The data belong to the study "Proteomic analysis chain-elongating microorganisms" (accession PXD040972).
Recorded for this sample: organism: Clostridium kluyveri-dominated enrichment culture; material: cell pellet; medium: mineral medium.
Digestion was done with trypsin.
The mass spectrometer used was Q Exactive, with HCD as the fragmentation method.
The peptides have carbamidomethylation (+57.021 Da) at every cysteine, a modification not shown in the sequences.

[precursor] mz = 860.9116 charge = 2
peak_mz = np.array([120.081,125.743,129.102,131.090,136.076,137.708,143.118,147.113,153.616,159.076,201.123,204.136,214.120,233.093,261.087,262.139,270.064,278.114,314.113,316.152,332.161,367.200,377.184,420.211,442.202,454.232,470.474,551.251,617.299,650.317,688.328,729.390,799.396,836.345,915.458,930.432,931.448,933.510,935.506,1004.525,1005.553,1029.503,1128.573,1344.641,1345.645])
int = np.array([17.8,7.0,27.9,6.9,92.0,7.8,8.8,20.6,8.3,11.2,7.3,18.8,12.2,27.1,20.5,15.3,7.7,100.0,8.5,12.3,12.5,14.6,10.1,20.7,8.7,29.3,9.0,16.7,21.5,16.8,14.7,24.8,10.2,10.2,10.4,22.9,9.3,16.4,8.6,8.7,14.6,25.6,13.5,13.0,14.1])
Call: YNVSEVVNQAYSYGK
P(correct): 0.99
Modified residues: none
Elemental formula: C77H113N19O26
Error: -1.0 ppm
Bond coverage: 11 of 14
Measured neutral mass: 1719.809 Da
Order taken from the database: Y1-N2, S4-E5, N8-Q9
Identified fragments: 278.114 b2 | 136.076 immonium Y | 454.232 y4 | 129.102 y1-H2O | 1029.503 y9 | 930.432 y8 | 617.299 y5 | 147.113 y1 | 261.087 b2-NH3 | 204.136 y2 | 688.328 y6 | 367.200 y3 | 1345.645 y12 13C | 1128.573 y10 | 1344.641 y12 | 316.152 int. VSE | 214.120 int. NV | 377.184 b3